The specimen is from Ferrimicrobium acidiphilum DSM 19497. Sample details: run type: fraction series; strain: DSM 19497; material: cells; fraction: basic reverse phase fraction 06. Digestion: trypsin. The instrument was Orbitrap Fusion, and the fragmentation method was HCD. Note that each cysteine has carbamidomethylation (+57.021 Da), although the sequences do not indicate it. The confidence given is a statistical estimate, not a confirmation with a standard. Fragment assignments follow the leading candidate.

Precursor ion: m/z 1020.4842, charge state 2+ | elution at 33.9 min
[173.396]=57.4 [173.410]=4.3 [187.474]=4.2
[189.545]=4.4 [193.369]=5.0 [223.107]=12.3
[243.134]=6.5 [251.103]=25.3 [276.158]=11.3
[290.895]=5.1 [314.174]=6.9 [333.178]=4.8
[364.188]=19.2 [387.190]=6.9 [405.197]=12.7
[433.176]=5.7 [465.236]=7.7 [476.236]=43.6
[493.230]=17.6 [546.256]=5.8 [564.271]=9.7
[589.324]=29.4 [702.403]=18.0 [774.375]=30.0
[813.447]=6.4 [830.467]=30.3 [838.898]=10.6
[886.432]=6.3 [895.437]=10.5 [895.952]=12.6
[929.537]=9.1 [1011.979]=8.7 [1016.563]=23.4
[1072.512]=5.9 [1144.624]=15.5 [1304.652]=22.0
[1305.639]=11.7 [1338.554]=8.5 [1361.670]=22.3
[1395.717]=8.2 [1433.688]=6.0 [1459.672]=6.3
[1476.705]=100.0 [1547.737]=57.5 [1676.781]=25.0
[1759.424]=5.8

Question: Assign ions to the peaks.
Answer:
- y13, 1476.705
- y14, 1547.737
- y4, 476.236
- y7, 830.467
- y14(2+), 774.375
- y5, 589.324
- b2, 251.103
- y15, 1676.781
- y9, 1016.563
- y12, 1361.670
- y11, 1304.652
- b3, 364.188
- y6, 702.403
- b4, 493.230
- y10, 1144.624
- y3, 405.197
- a2, 223.107
- y2, 276.158
- y15(2+), 838.898
- y16(2+), 895.437
- b5, 564.271
- y8, 929.537
- precursor-17(2+), 1011.979
- b12, 1338.554
- a4, 465.236
- y3-18, 387.190
- LEA internal, 314.174
- LE internal, 243.134
- y7-17, 813.447
- y13-17, 1459.672
- y16-18(2+), 886.432
- b5-18, 546.256

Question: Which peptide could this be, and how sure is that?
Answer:
1. SYLEAN[Deamidated]GCQSVQLLAEEK (confident)

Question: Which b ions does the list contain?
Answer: b2, b3, b4, b5 and b12.

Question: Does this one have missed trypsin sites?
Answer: No missed sites.

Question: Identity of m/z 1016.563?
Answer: At m/z 1016.563: y9, corresponding to the last 9 residues (SVQLLAEEK), charge 1+.